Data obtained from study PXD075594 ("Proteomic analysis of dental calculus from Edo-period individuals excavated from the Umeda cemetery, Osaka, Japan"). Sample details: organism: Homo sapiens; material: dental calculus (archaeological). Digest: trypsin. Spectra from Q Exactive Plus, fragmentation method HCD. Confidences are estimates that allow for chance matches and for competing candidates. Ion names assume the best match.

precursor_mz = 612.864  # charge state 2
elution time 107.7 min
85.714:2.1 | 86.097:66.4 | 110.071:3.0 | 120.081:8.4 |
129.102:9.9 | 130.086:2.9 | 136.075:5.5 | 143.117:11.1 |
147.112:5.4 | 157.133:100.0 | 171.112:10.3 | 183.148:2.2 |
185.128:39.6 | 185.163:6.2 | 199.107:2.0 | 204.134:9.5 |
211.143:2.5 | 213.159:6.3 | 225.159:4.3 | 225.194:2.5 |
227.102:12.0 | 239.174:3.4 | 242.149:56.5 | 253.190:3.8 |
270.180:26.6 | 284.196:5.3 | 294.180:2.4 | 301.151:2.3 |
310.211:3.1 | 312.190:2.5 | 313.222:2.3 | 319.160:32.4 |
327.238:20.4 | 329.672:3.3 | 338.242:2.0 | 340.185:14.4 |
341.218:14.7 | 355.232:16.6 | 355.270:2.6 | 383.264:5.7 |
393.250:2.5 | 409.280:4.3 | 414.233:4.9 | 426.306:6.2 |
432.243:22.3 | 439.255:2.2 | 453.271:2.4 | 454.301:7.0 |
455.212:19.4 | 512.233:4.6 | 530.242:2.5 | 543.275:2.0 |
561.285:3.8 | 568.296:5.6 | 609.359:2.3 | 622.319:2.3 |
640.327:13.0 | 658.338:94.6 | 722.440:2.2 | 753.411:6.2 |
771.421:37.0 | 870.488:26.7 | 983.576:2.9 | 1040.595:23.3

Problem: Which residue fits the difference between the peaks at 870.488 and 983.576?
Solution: The residue matching the gap of 113.088 is leucine or isoleucine (L/I), residue mass 113.084.

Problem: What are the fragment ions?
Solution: 147.112 -> y1; 204.134 -> y2; 561.285 -> y5; 658.338 -> y6; 329.672 -> y6++; 771.421 -> y7; 870.488 -> y8; 983.576 -> y9; 1040.595 -> y10; 185.128 -> b2; 242.149 -> b3; 355.232 -> b4; 454.301 -> b5; 129.102 -> y1-H2O; 130.086 -> y1-NH3; 543.275 -> y5-H2O; 640.327 -> y6-H2O; 753.411 -> y7-H2O; 157.133 -> a2; 327.238 -> a4; 426.306 -> a5; 143.117 -> int. IG-CO; 171.112 -> int. IG; 183.148 -> int. LP-CO; 185.163 -> int. LV-CO; 211.143 -> int. LP; 213.159 -> int. LV; 270.180 -> int. GLV; 284.196 -> int. IGL; 310.211 -> int. VLP; 383.264 -> int. IGLV; 439.255 -> int. LPDL; 455.212 -> int. PDLQ[+0.9840]; 512.233 -> int. PDLQ[+0.9840]G; 86.097 -> L/I immonium

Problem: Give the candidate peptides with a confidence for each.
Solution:
1. AIGLVLPDLQ[+0.9840]GK (confidence 0.95)

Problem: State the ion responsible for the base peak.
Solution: The signal at m/z 157.133 corresponds to a2, namely the first 2 residues (AI), charge 1+, minus CO.